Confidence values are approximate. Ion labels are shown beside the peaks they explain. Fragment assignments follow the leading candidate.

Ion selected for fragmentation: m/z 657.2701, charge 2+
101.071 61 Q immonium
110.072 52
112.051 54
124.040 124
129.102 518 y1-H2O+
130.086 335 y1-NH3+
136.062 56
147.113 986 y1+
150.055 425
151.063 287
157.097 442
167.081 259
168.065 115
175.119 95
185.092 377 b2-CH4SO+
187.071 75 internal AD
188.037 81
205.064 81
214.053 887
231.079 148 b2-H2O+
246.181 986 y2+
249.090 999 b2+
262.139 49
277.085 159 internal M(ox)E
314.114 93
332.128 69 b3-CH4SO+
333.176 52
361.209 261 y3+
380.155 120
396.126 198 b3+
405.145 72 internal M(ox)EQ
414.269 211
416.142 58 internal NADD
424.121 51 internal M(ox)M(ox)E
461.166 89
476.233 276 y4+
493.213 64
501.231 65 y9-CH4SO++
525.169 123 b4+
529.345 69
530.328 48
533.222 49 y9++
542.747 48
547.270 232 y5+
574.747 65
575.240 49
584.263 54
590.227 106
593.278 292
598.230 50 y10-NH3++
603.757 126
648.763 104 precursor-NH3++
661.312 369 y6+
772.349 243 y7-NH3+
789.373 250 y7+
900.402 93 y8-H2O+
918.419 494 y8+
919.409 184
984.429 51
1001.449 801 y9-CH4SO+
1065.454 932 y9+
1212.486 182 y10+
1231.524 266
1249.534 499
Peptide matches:
1. TM(ox)M(ox)EQNADDVK (confidence 99%)
Mods: oxidation on M2 and oxidation on M3 | Formula: C50H84N14O23S2 | Precursor error: -1.4 ppm | Share of listed intensity explained: 64% | Backbone bonds with an ion: 10 of 10 | From protein: Apolipoprotein Eb (apoeb, O42364) | Order not shown by the fragments: none

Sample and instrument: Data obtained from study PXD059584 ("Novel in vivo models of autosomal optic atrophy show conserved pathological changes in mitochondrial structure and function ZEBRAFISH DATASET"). This one is from Danio rerio. Conditions of this sample: material: larval heads. The enzyme used for digestion was trypsin. Note that the instrument was Q Exactive. Processing: isotope clusters collapsed and converted to charge 1; other peaks left as measured.